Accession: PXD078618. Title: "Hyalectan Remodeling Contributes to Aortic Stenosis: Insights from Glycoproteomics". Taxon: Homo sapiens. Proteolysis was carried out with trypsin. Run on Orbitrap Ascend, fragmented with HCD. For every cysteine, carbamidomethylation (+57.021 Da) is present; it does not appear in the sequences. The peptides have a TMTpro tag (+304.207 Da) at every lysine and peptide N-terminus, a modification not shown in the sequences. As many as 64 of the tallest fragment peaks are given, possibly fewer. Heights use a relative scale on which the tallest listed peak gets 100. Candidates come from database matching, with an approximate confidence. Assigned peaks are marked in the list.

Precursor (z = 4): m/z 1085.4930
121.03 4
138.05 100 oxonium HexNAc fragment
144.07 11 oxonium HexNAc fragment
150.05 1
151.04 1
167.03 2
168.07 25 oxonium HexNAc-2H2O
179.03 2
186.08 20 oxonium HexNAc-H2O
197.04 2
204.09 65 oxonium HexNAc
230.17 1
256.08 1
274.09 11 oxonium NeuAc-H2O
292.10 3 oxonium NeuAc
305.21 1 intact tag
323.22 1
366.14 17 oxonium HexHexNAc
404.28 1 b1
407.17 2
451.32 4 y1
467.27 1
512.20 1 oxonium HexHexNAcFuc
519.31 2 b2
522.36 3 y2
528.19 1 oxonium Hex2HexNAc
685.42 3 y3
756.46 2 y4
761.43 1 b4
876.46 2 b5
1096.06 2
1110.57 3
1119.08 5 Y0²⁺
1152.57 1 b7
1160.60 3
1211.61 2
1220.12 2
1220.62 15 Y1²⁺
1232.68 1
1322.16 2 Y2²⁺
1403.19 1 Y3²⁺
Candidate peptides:
#1 VDLEDFEN(HexNAc5Hex4Fuc1NeuAc1)NTAYAK as its M+1 isotope: probable
Formula: C168[13C]14H287N25[15N]4O90
Matched intensity: 91%
Cleavages seen: 9 of 13
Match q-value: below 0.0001
Source protein: Microfibril-associated glycoprotein 4 (MFAP4, P55083)
Protein's organism: Homo sapiens
Neutral mass: 4337.943 Da (M+1 peak)
Order not fixed by the main ion series: L3-E4, F6-E7, N8-T10